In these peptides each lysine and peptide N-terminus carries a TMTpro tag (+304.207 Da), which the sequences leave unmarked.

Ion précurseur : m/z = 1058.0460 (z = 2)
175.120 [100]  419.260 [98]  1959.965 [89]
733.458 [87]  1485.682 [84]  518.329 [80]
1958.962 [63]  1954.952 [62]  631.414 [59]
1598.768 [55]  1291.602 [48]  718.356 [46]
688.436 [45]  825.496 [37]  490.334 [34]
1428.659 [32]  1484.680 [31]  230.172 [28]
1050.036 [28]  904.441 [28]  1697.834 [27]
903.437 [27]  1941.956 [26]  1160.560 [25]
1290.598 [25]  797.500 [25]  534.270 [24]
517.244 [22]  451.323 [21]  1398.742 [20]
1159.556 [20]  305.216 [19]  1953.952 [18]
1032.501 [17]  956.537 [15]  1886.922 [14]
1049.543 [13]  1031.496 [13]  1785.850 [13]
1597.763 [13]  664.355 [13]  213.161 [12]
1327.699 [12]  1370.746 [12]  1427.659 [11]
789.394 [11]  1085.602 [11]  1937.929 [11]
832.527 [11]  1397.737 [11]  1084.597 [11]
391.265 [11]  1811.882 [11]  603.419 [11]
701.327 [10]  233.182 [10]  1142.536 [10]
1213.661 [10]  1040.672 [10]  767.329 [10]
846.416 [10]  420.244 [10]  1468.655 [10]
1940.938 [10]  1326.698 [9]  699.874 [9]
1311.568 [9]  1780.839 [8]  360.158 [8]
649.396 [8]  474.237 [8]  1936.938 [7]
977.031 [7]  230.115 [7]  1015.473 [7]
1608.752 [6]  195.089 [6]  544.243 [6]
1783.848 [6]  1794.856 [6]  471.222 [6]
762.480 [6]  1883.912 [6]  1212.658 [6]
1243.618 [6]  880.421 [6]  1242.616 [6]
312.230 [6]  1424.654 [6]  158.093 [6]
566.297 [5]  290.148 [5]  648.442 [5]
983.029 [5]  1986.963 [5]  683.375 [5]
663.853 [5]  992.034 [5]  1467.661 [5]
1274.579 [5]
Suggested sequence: NVLGHMQQGGAPSPFDR
Certainty: 99%
Modified residues: only the fixed ones
Molecular formula: C85[13C]7H144N26[15N]2O27S
Theoretical neutral mass: 2114.0652 Da
Precursor mass error: +5.8 ppm
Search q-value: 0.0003
From protein: ATP-dependent 6-phosphofructokinase, platelet type (Pfkp, Q9WUA3)
Identified fragments: y1 at 175.120, y2 at 290.148, y4 at 534.270, y6 at 718.356, y7 at 789.394, y8 at 846.416, y9 at 903.437, y10 at 1031.496, y11 at 1159.556, y12 at 1290.598, y13 at 1427.659, y14 at 1484.680, y15 at 1597.763, b1 at 419.260, b2 at 518.329, b3 at 631.414, b4 at 688.436, b5 at 825.496, b6 at 956.537, b7 at 1084.597, b8 at 1212.658, b10 at 1326.698, b10^2 at 663.853, b11 at 1397.737, y1-17 at 158.093, y4-17 at 517.244, y6-17 at 701.327, y11-17 at 1142.536, y14-17 at 1467.661, a1 at 391.265, a2 at 490.334, a3 at 603.419, a5 at 797.500, prec-17^2 at 1049.543, GH internal at 195.089, VL internal at 213.161, PFD internal at 360.158, PSPFD internal at 544.243, whole tag at 305.216, y9 isotope at 904.441, prec-17^2 isotope at 1050.036, b7 isotope at 1085.602, y11 isotope at 1160.560, b10 isotope at 1327.699

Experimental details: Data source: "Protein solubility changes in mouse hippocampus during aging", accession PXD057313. The sample material stems from Mus musculus. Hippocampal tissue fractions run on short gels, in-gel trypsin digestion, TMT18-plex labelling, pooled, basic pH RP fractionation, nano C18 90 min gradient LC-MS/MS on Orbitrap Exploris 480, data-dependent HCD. Digestion was done with trypsin. The fragmentation method was HCD, and the measurements were made on Orbitrap Exploris 480.